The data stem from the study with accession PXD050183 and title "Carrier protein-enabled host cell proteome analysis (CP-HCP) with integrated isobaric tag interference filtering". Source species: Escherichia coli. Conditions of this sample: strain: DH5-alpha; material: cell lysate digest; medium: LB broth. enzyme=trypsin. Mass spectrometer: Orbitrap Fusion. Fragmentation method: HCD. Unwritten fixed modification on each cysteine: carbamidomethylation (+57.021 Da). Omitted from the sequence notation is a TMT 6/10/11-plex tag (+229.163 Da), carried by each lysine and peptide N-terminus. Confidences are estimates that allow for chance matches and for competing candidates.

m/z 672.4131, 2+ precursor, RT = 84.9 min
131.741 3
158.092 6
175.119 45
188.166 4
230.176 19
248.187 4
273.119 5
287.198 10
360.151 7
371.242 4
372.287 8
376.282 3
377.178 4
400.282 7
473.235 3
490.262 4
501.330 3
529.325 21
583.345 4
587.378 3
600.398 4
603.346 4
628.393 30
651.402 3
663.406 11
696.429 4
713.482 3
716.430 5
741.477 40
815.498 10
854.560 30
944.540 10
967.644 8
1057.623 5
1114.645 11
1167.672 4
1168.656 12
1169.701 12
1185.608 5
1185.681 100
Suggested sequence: GIEVLLLSDR (prob. 99%)
Matched intensity: 55%
Bond coverage: 8 of 9
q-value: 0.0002
Neutral mass: 1342.812 Da
Order taken from the database: S8-D9
Labelled peaks: 158.092 is y1-NH3, 175.119 is y1, 273.119 is y2-NH3, 360.151 is y3-NH3, 377.178 is y3, 473.235 is y4-NH3, 490.262 is y4, 501.330 is a3, 529.325 is b3, 603.346 is y5, 628.393 is b4, 663.406 is precursor-H2O^2, 716.430 is y6, 741.477 is b5, 815.498 is y7, 854.560 is b6, 944.540 is y8, 967.644 is b7, 1057.623 is y9, 1169.701 is b9